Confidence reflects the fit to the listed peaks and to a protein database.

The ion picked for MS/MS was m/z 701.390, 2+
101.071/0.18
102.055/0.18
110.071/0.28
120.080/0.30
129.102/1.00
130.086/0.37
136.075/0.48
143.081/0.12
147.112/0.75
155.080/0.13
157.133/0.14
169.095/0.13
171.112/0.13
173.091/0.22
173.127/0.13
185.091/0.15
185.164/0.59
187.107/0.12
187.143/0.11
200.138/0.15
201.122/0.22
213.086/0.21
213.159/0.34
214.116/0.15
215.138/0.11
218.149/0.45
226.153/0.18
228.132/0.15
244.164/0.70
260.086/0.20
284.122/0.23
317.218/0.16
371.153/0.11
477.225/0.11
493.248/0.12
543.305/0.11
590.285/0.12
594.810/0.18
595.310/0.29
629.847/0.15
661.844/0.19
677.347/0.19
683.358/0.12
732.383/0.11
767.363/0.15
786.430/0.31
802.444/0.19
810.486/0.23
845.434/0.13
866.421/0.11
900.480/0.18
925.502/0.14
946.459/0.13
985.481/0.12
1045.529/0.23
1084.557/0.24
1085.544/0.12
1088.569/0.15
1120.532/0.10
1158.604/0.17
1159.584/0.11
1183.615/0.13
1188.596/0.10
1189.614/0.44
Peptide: LVTYDARPELPK
Certainty: 99%
Chemical formula: C64H104N16O19 | Share of listed intensity explained: 44% | Cleavages seen: 7 of 11 | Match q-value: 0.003 | Measured neutral mass: 1400.765 Da | Residues the ladder does not order: L1-V2, A6-E9
Fragment ions: y1-H2O (129.102), y1 (147.112), y2 (244.164), a2 (185.164), imm. Y (136.075), y10 (1189.614), y1-NH3 (130.086), b2 (213.159), y10^2+ (595.310), b9 (1045.529), y7 (810.486), imm. E (102.055), y2-H2O (226.153), b10 (1158.604), y9 (1088.569), y8 (925.502)

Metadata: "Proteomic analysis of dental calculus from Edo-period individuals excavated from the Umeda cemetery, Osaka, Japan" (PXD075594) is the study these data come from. Experimental condition: organism: Homo sapiens; material: dental calculus (archaeological). Protein digestion was performed with trypsin. Spectra from Q Exactive Plus, fragmentation method HCD.